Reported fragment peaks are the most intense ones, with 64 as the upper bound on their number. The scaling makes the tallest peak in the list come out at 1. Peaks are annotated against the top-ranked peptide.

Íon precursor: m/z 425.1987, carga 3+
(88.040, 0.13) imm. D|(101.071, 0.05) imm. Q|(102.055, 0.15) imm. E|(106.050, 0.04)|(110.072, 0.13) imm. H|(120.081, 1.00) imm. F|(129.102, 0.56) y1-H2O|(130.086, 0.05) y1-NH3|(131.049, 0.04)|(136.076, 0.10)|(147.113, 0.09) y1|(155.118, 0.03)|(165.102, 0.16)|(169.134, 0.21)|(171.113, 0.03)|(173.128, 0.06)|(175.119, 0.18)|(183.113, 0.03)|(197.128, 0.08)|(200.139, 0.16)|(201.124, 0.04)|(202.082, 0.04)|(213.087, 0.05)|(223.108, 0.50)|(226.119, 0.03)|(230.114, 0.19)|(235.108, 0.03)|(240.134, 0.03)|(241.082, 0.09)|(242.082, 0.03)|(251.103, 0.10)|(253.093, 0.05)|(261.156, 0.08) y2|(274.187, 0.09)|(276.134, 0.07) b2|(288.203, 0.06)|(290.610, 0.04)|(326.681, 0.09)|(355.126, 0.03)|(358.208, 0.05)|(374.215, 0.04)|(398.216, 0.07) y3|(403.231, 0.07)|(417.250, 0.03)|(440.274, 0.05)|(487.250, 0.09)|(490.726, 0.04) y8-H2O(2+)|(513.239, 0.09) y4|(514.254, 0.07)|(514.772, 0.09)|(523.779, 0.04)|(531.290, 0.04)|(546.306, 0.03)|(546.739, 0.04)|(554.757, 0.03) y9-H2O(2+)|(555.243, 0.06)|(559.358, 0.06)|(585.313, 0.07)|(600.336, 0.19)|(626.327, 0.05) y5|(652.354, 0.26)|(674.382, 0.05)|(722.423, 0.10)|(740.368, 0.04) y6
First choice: FQEENLDHNK
ID confidence: 0.99
Other candidates: none
PTMs: none
Chemical formula: C54H80N16O20
Precursor mass error: +0.6 ppm
Matched intensity: 39%
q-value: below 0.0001
Observed mass: 1272.574 Da
Order not fixed by the main ion series: F1-Q2

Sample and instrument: Sampled organism(s): Arabidopsis thaliana. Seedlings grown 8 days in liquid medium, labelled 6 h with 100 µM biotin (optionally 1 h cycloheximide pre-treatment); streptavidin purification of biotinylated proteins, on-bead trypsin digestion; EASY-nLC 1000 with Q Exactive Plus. Experimental condition: material: seedlings; time: 8 days growth, 6 h biotin labelling; medium: liquid medium; extract: streptavidin-purified biotinylated proteins, on-bead trypsin digest. The sample was digested using trypsin. Instrument for these spectra: Q Exactive Plus.